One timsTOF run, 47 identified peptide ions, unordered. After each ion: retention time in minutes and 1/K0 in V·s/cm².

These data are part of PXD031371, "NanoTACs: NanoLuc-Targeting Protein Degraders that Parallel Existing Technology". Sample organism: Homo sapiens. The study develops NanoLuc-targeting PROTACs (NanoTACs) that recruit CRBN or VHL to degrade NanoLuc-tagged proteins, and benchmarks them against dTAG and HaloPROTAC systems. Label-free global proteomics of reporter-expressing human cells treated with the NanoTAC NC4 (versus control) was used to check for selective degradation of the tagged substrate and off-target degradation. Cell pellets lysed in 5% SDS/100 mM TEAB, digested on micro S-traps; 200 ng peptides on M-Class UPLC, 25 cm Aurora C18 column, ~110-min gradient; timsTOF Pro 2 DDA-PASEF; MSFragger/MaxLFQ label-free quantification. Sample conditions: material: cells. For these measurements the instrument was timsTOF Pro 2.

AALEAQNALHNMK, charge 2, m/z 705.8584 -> 1/K0 1.019, RT 47.8 min
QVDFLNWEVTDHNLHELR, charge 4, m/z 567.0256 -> 1/K0 0.835, RT 91.5 min
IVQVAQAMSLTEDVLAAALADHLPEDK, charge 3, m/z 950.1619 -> 1/K0 1.110, RT 117.0 min
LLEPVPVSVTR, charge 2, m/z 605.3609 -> 1/K0 0.889, RT 72.8 min
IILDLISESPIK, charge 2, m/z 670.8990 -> 1/K0 0.973, RT 99.9 min
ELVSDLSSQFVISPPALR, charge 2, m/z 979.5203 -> 1/K0 1.105, RT 103.3 min
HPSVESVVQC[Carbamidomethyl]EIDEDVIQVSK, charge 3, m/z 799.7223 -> 1/K0 0.977, RT 95.6 min
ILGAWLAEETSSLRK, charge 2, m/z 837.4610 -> 1/K0 1.093, RT 90.4 min
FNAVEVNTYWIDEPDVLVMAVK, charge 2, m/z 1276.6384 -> 1/K0 1.324, RT 112.0 min
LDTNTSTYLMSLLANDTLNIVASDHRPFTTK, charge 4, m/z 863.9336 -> 1/K0 0.992, RT 112.3 min
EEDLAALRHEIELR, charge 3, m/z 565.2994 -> 1/K0 0.820, RT 76.1 min
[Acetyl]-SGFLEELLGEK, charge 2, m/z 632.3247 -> 1/K0 0.896, RT 116.3 min
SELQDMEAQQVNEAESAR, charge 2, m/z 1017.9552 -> 1/K0 1.103, RT 70.6 min
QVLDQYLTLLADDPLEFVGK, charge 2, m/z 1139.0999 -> 1/K0 1.224, RT 116.6 min
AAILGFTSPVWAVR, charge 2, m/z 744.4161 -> 1/K0 1.056, RT 102.2 min
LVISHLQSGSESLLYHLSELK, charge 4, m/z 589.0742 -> 1/K0 0.895, RT 96.9 min
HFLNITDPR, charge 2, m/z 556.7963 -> 1/K0 0.883, RT 56.5 min
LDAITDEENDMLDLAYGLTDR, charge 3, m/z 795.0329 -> 1/K0 0.976, RT 112.2 min
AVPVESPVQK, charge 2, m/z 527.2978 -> 1/K0 0.830, RT 12.6 min
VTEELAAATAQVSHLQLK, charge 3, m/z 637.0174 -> 1/K0 0.939, RT 84.8 min
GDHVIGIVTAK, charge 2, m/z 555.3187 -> 1/K0 0.862, RT 45.8 min
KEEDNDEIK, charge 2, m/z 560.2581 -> 1/K0 0.840, RT 11.3 min
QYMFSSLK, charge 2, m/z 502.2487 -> 1/K0 0.831, RT 62.8 min
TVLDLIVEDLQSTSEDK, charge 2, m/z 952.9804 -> 1/K0 1.114, RT 112.4 min
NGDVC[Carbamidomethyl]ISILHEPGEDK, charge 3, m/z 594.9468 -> 1/K0 0.821, RT 67.5 min
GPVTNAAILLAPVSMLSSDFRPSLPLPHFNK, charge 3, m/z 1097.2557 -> 1/K0 1.138, RT 113.4 min
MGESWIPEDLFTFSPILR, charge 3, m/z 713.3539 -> 1/K0 0.912, RT 117.0 min
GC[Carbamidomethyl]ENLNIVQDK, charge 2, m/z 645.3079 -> 1/K0 0.924, RT 50.4 min
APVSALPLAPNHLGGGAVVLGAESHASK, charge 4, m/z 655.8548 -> 1/K0 0.963, RT 82.3 min
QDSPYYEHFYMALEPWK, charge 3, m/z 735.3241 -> 1/K0 0.892, RT 100.2 min
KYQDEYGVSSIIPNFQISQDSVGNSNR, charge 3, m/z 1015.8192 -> 1/K0 1.001, RT 95.3 min
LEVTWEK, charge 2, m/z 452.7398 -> 1/K0 0.760, RT 55.7 min
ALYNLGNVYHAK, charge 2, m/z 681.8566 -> 1/K0 0.996, RT 60.6 min
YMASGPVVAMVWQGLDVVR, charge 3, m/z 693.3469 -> 1/K0 0.945, RT 111.9 min
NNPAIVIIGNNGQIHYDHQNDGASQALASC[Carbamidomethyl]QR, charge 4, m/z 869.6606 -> 1/K0 1.037, RT 75.3 min
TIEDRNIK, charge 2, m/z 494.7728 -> 1/K0 0.817, RT 17.1 min
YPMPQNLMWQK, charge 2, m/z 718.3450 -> 1/K0 0.975, RT 84.2 min
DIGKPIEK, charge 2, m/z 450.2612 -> 1/K0 0.796, RT 15.2 min
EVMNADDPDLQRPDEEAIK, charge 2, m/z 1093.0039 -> 1/K0 1.148, RT 63.7 min
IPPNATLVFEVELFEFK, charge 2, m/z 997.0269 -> 1/K0 1.160, RT 114.5 min
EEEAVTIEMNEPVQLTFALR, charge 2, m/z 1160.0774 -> 1/K0 1.208, RT 105.5 min
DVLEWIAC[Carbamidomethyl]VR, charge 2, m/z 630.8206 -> 1/K0 0.892, RT 103.3 min
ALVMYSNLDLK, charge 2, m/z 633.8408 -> 1/K0 0.919, RT 82.3 min
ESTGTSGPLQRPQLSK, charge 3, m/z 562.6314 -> 1/K0 0.772, RT 44.7 min
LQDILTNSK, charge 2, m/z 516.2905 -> 1/K0 0.838, RT 49.5 min
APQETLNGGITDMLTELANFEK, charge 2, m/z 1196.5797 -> 1/K0 1.263, RT 114.5 min
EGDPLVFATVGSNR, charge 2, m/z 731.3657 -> 1/K0 0.974, RT 79.3 min